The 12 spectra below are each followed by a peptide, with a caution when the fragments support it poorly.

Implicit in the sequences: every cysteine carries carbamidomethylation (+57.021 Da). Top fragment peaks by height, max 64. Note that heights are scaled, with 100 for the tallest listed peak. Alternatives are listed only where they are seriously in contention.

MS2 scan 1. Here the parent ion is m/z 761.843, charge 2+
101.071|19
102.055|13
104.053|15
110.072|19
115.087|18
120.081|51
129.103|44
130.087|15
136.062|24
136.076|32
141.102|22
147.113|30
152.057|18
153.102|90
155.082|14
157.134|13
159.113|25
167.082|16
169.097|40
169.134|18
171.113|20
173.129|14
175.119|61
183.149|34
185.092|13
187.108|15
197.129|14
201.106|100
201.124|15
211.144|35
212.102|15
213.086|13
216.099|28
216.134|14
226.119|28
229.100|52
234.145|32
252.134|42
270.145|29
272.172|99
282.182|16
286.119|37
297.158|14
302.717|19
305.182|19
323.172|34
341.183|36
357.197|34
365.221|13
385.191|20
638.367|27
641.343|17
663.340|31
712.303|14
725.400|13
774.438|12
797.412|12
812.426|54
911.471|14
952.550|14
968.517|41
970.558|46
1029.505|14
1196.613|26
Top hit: PMPMGVSSPSLS(+79.97)PR (85%) / PMPMGVSS(+79.97)PSLSPR (5%) / PMPMGVSSPS(+79.97)LSPR (5%)
The site of the modification is ambiguous.
Formula: C61H104N17O22PS2
Fragment ions under the best match:
M immonium: 104.053
y1: 175.119
a2: 201.106
b2: 229.100
y2: 272.172
int. PMG: 286.119
y3-H3PO4: 341.183
int. PMGV: 385.191
y6-H3PO4: 638.367
y7-H3PO4: 725.400
y8-H3PO4: 812.426
y9-H3PO4: 911.471
y10-H3PO4: 968.517
y12-H3PO4: 1196.613

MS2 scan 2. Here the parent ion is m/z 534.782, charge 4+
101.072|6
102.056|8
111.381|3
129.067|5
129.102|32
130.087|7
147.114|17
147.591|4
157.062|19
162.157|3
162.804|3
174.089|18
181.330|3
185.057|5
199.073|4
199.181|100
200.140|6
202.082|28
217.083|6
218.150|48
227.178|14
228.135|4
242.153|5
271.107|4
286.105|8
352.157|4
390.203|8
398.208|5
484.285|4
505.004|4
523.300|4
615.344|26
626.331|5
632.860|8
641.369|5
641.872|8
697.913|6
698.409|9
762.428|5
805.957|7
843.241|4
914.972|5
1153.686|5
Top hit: LINSSEIQSVLRT(+79.97)PKGDAK (90%) / LINSSEIQS(+79.97)VLRTPKGDAK (10%)
The site of the modification is ambiguous.
Formula: C88H155N26O33P
Fragment ions under the best match:
Q immonium: 101.072
E immonium: 102.056
y1-H2O: 129.102
y1-NH3: 130.087
y1: 147.114
int. NS-CO: 174.089
int. SE-H2O: 199.073
a2: 199.181
y2-H2O: 200.140
int. NS: 202.082
int. SE: 217.083
y2: 218.150
b2: 227.178
int. IN: 228.135
int. IQ: 242.153
y4: 390.203
int. PKGD: 398.208
y9-H3PO4++: 484.285
y6: 615.344
y11++: 626.331
y12-H3PO4++: 641.369
y12-H3PO4++ 13C: 641.872
y13-H3PO4++: 697.913
y13-H3PO4++ 13C: 698.409
y14-H3PO4++: 762.428
y15-H3PO4++: 805.957
y11-H3PO4: 1153.686

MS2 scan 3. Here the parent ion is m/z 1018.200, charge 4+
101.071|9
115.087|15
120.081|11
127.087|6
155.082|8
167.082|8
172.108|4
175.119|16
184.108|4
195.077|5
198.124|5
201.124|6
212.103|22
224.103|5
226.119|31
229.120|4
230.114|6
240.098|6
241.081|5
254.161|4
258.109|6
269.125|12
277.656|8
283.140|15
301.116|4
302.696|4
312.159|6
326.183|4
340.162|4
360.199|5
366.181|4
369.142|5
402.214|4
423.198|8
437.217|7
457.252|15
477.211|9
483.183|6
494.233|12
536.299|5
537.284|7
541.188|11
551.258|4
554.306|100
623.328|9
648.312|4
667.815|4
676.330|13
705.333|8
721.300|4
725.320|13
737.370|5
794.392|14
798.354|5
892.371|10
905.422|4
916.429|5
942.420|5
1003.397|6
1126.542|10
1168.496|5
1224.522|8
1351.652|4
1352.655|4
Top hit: no reliable match

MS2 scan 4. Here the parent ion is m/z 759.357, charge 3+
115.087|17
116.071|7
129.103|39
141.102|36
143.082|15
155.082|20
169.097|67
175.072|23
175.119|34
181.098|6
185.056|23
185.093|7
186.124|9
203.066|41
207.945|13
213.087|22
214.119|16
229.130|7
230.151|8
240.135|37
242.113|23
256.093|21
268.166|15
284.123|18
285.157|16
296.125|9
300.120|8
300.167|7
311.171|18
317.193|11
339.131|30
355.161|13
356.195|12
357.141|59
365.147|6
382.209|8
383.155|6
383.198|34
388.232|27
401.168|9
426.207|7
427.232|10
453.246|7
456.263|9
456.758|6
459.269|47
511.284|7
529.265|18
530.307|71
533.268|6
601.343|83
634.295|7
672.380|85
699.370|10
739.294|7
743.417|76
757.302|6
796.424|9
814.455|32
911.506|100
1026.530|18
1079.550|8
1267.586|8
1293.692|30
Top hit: DSAT(+79.97)PDSTKPAVDPAAAAAAAAAR (55%) / DSATPDS(+79.97)TKPAVDPAAAAAAAAAR (30%) / DSATPDST(+79.97)KPAVDPAAAAAAAAAR (10%)
The site of the modification is ambiguous.
Fragment ions under the best match:
int. AA-CO: 115.087
int. PA-CO: 141.102
int. AA: 143.082
int. PA: 169.097
a2: 175.072
y1: 175.119
b2-H2O: 185.056
int. PD-CO: 185.093
b2: 203.066
int. PD: 213.087
int. AAA: 214.119
y2-NH3: 229.130
int. TK: 230.151
int. PAA: 240.135
b3-H2O: 256.093
int. PAV: 268.166
int. DPA: 284.123
int. AAAA: 285.157
int. PDS: 300.120
y3-NH3: 300.167
int. PAAA: 311.171
y3: 317.193
int. DPAA: 355.161
b4-H3PO4: 357.141
int. PAAAA: 382.209
int. PAVD: 383.198
y4: 388.232
int. PDST: 401.168
int. PAAAAA: 453.246
y5: 459.269
int. PDSTK: 529.265
y6: 530.307
y7: 601.343
b13-H3PO4++: 634.295
y8: 672.380
y9: 743.417
b8-H3PO4: 757.302
y10: 814.455
y11: 911.506
y12: 1026.530
b13-H3PO4: 1267.586
y15: 1293.692

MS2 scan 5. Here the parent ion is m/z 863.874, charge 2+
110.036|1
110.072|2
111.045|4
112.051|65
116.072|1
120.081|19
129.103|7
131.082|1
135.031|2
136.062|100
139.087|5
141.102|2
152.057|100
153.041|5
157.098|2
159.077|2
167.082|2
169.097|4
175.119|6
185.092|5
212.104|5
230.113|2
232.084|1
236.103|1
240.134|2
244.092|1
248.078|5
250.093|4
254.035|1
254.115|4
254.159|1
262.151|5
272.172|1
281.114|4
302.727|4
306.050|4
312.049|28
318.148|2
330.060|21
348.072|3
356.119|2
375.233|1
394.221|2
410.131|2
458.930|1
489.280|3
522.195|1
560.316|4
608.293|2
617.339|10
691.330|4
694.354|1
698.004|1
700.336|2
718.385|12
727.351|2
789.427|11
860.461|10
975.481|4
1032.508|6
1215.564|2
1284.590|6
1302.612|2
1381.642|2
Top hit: ASAPSS(+79.97)NGDAATGANISR (85%) / ASAPS(+79.97)SNGDAATGANISR (15%)
The site of the modification is ambiguous.
Formula: C64H108N23O31P
Fragment ions under the best match:
a2: 131.082
b2: 159.077
y1: 175.119
b3-H2O: 212.104
b3: 230.113
y2: 262.151
y3: 375.233
y4: 489.280
y5: 560.316
y13-H3PO4++: 608.293
y6: 617.339
y15-H3PO4++: 700.336
y7: 718.385
y8: 789.427
y9: 860.461
y10: 975.481
y11: 1032.508
y13-H3PO4: 1215.564
y14-H3PO4: 1302.612

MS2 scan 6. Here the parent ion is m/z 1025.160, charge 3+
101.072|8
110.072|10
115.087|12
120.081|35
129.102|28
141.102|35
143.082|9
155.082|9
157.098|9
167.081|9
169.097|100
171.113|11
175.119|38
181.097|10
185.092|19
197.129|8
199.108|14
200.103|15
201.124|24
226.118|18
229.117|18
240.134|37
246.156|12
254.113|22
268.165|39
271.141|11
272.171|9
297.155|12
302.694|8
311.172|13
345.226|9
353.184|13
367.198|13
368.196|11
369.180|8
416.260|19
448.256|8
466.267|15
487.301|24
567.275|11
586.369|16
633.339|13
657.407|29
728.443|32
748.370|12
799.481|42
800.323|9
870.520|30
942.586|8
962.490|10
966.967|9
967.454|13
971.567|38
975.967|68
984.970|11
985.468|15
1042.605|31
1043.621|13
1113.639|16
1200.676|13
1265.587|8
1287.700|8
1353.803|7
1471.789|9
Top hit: PAVPTPAAEGAMGDVGT(+79.97)PSSSAATAAAAVAAVAR (90%) / PAVPTPAAEGAMGDVGTPS(+79.97)SSAATAAAAVAAVAR (5%)
The site of the modification is ambiguous.
Formula: C126H210N37O48PS
Fragment ions under the best match:
int. AA-CO: 115.087
int. VG-CO: 129.102
a2: 141.102
int. AA: 143.082
int. VG: 157.098
int. PS-H2O: 167.081
b2: 169.097
int. AV: 171.113
y1: 175.119
int. PT-H2O: 181.097
int. PS: 185.092
int. VP: 197.129
int. PT: 199.108
int. PAA: 240.134
y2: 246.156
b3: 268.165
y3: 345.226
int. PTPA: 367.198
int. PAAE: 369.180
y4: 416.260
b5-H2O: 448.256
b5: 466.267
y5: 487.301
int. PTPAAE: 567.275
y6: 586.369
y7: 657.407
y8: 728.443
y9: 799.481
y10: 870.520
b11: 962.490
y11: 971.567
y12: 1042.605
y12 13C: 1043.621
y13: 1113.639
y14: 1200.676
b14: 1265.587
y15: 1287.700
y17: 1471.789

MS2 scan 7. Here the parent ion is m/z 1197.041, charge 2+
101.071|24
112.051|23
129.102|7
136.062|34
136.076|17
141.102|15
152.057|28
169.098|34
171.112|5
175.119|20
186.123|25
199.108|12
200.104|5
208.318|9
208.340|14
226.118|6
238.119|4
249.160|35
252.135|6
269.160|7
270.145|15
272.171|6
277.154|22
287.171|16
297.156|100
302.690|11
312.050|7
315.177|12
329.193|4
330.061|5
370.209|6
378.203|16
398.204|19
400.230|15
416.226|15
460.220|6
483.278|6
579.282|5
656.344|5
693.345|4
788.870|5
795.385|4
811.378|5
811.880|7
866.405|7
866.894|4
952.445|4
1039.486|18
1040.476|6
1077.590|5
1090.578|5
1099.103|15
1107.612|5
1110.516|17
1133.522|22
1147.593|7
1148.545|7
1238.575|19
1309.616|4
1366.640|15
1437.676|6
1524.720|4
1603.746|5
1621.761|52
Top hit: YITPAQPSAGAGAASGTTNYTAS(+79.97)R (95%) / YITPAQPSAGAGAASGTTNYT(+79.97)ASR (5%)
The site of the modification is ambiguous.
Formula: C98H154N29O39P
Fragment ions under the best match:
Q immonium: 101.071
Y immonium: 136.076
y1: 175.119
int. AGA: 200.104
a2: 249.160
int. TPA-H2O: 252.135
int. TPA: 270.145
b2: 277.154
int. PAQ: 297.156
y3-H3PO4: 315.177
b3: 378.203
int. TPAQ: 398.204
y4-H3PO4: 416.226
y5-H3PO4: 579.282
b6-H2O: 656.344
y6-H3PO4: 693.345
y18-H3PO4++: 811.378
y18-H3PO4++ 13C: 811.880
y9-H3PO4: 952.445
b11-H2O: 1039.486
b11-NH3: 1040.476
y11-H3PO4: 1110.516
b14-H2O: 1238.575
y14-H3PO4: 1309.616
y15-H3PO4: 1366.640
y16-H3PO4: 1437.676
y17-H3PO4: 1524.720
y18-H3PO4: 1621.761

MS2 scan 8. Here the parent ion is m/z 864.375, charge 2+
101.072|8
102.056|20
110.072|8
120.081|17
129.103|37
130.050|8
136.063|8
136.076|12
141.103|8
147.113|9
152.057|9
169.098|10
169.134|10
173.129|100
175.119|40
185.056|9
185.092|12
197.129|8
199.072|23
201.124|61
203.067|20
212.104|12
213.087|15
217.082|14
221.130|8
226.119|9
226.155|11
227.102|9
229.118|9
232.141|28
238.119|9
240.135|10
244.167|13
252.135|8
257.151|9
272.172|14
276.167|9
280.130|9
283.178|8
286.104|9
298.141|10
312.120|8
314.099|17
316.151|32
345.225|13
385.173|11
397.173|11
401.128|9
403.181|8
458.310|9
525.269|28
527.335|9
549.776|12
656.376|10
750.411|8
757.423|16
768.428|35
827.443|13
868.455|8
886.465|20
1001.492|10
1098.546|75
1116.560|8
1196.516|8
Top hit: SLDSEPDETES(+79.97)LLGR (95%)
Formula: C67H111N18O33P
Fragment ions:
E immonium: 102.056
a2: 173.129
y1: 175.119
int. DS-H2O: 185.056
int. PD-CO: 185.092
int. SE-H2O: 199.072
b2: 201.124
int. DS: 203.067
int. PD: 213.087
int. SE: 217.082
int. EP: 227.102
int. LD: 229.118
y2: 232.141
b3-H2O: 298.141
b3: 316.151
y3: 345.225
b4-H2O: 385.173
b4: 403.181
y4: 458.310
y5-H3PO4: 527.335
y10-H3PO4++: 549.776
y6-H3PO4: 656.376
y7-H3PO4: 757.423
y8-H3PO4: 886.465
y9-H3PO4: 1001.492
y10-H3PO4: 1098.546
y10: 1196.516

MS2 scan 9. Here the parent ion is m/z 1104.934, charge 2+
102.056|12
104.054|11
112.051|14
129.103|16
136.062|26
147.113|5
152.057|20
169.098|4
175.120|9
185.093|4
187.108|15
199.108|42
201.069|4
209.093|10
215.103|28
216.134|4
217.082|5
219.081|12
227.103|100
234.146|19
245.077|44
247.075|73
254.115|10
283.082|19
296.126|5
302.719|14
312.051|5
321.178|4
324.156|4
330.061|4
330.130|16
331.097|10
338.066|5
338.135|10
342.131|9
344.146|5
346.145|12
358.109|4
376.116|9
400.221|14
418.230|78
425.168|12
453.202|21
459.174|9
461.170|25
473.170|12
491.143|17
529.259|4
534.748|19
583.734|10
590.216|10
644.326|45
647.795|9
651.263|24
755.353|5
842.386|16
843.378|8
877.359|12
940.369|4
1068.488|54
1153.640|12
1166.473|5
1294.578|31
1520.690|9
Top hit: no reliable match

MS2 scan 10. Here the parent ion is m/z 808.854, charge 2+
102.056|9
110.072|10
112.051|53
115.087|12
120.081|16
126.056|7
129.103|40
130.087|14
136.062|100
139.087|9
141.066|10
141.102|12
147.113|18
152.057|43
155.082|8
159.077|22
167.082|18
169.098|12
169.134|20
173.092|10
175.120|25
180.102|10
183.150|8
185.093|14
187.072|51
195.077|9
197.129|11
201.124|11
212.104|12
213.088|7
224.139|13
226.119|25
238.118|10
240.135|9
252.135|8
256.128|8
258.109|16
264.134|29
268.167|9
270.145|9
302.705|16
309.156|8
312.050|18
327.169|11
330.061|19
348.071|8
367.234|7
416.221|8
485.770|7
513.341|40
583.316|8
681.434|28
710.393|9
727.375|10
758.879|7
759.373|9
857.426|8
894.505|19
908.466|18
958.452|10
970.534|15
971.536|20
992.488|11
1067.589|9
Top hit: no peptide assigned

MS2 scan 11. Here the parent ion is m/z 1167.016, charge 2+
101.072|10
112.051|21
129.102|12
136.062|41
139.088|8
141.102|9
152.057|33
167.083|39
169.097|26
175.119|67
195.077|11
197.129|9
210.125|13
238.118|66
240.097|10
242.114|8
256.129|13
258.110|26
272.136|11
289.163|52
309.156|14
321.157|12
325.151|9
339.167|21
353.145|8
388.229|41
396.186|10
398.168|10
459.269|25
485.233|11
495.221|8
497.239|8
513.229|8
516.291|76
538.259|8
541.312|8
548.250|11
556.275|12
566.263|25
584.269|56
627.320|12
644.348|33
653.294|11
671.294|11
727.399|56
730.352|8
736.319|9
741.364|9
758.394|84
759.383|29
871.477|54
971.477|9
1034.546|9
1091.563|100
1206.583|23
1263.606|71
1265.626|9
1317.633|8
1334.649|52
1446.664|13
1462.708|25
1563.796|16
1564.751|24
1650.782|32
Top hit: no confident match

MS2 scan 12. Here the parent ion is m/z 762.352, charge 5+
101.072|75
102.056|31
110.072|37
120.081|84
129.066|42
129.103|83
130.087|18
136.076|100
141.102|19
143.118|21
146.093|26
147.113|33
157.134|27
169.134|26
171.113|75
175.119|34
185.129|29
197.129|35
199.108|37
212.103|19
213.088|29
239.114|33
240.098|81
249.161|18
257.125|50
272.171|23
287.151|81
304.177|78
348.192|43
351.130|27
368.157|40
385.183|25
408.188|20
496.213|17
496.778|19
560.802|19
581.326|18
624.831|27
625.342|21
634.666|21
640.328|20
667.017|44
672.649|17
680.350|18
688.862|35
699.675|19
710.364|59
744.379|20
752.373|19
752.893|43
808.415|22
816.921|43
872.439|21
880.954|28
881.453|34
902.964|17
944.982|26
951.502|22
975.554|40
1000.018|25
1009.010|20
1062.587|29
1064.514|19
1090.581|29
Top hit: none found

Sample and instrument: Taxon: Neurospora crassa. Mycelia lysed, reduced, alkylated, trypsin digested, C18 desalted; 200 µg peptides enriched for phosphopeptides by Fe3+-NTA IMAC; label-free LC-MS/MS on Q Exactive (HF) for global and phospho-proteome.